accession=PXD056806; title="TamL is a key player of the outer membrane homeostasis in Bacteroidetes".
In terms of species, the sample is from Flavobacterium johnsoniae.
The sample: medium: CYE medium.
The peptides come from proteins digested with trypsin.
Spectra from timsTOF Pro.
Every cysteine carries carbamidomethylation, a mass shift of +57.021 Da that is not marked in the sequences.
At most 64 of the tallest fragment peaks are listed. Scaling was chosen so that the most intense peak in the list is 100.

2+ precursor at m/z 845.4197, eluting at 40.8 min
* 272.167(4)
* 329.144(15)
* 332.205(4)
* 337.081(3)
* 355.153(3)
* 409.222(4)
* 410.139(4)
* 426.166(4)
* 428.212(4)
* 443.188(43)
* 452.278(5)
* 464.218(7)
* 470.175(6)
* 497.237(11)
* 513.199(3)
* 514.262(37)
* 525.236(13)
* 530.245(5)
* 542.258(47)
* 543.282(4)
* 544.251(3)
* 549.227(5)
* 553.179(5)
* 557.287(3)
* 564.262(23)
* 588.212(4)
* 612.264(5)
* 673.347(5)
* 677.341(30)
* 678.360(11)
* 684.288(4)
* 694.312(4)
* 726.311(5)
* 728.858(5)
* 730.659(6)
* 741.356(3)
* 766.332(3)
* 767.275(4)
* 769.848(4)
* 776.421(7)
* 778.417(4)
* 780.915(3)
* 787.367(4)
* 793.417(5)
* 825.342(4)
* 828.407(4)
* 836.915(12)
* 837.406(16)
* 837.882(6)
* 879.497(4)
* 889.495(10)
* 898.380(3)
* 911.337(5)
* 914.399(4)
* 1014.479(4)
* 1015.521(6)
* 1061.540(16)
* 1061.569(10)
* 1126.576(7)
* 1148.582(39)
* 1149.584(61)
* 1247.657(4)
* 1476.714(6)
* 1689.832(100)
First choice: VNDNVSN[+0.9840]GIVLTNSDK
Confidence: near certain, 98%
Molecular formula: C69H116N20O29
Calculated monoisotopic mass: 1688.8217 Da
Matched intensity: 61%
Protein match: TonB-dependent transporter Oar-like beta-barrel domain-containing protein (Fjoh_3841, A5FD66)
Precursor neutral mass: 1688.825 Da
Peak annotations: [(329.144, "b_3"), (426.166, "b_4-17"), (443.188, "b_4"), (514.262, "a_5"), (525.236, "b_5-17"), (542.258, "b_5"), (564.262, "y_5"), (612.264, "b_6-17"), (677.341, "y_6"), (726.311, "b_7-18"), (776.421, "y_7"), (787.367, "y_15-17^2+"), (836.915, "precursor-17^2+"), (889.495, "y_8"), (1061.540, "y_10"), (1126.576, "b_11"), (1148.582, "y_11"), (1247.657, "y_12"), (1476.714, "y_14"), (1689.832, "precursor")]